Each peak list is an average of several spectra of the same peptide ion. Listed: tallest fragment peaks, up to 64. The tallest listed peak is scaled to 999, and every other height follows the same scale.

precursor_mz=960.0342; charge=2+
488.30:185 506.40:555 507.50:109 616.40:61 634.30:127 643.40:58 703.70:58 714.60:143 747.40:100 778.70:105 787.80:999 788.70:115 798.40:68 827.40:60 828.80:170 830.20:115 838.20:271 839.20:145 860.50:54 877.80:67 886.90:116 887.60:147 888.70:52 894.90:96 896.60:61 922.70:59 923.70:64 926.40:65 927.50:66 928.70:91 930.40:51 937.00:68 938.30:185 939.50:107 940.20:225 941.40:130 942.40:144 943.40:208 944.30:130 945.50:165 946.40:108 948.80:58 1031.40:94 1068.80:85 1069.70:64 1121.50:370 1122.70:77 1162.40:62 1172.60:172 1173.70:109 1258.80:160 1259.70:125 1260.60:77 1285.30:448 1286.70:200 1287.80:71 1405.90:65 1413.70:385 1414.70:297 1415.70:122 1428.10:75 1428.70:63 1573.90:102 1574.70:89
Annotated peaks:
| m/z | ion |
|---|---|
| 488.30 | y4-H2O or y8^2 |
| 506.40 | y4 |
| 507.50 | y4+i |
| 616.40 | y5-H2O |
| 634.30 | y5 |
| 703.70 | y11^2 |
| 747.40 | y6 |
| 787.80 | y13^2 |
| 798.40 | b7 |
| 838.20 | y14^2 |
| 860.50 | y7 |
| 927.50 | b8-H2O |
| 945.50 | b8 |
| 946.40 | b8+i |
| 1121.50 | y9 |
| 1122.70 | y9+i |
| 1172.60 | b10 |
| 1173.70 | b10+i |
| 1258.80 | y10 |
| 1259.70 | y10+i |
| 1285.30 | b11 |
| 1405.90 | y11 |
| 1413.70 | b12 |
| 1414.70 | b12+i |
| 1573.90 | y13 |
Likeliest peptide: MLTPAFHFNILKPYVK (confidence 0.99)
Theoretical neutral mass: 1918.0539 Da
Matched intensity: 56%
Cleavages seen: 10 of 15
Stretches of unproven order: M1-L2, P4-A5, P13-K16

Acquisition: The sample was sourced from Rattus norvegicus. MS/MS fragmentation: CID. Fragment m/z values are accurate only to about 0.5.